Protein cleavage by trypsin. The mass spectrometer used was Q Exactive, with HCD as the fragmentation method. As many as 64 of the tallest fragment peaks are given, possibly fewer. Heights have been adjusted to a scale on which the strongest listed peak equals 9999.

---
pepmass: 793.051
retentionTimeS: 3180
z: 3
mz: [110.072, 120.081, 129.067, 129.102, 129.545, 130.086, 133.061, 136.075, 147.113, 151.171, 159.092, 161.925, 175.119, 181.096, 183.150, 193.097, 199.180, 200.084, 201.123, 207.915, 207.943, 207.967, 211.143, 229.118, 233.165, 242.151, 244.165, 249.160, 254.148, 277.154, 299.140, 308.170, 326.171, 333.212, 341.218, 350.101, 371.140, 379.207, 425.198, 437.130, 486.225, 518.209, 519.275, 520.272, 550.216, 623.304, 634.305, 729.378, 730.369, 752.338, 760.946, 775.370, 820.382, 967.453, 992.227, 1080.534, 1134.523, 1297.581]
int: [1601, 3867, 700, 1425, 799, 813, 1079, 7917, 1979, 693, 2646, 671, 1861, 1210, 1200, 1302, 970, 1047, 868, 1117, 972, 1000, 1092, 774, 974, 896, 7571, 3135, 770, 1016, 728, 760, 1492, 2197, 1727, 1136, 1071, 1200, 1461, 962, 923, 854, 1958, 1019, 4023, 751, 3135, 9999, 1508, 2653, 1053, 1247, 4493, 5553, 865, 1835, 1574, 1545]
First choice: VAHAPM[+15.9949]EPLDGYLFWDGESVK 85%; alternatively none of these 15%
PTMs: oxidation on M6
Calculated monoisotopic mass: 2376.1096 Da
Intensity explained: 54%
Bonds covered: 13 of 20
Measured neutral mass: 2376.131 Da
Specificity: one end was not made by the enzyme
Labelled peaks: imm Y (136.075); y8+ (967.453); y7+ (820.382); imm F (120.081); int YL-CO (249.160); y6+ (634.305); b7+ (752.338); imm W (159.092); y3+ (333.212); y1+ (147.113); y5+ (519.275); y9+ (1080.534); imm H (110.072); b11+ (1134.523); b12+ (1297.581); int PLD (326.171); b8++ (425.198); y1-H2O+ (129.102); int PL-CO (183.150); b4+ (379.207); int PL (211.143); int YL (277.154); int LD-CO (201.123); y1-NH3+ (130.086); int LD (229.118); b3+ (308.170); b6+ (623.304)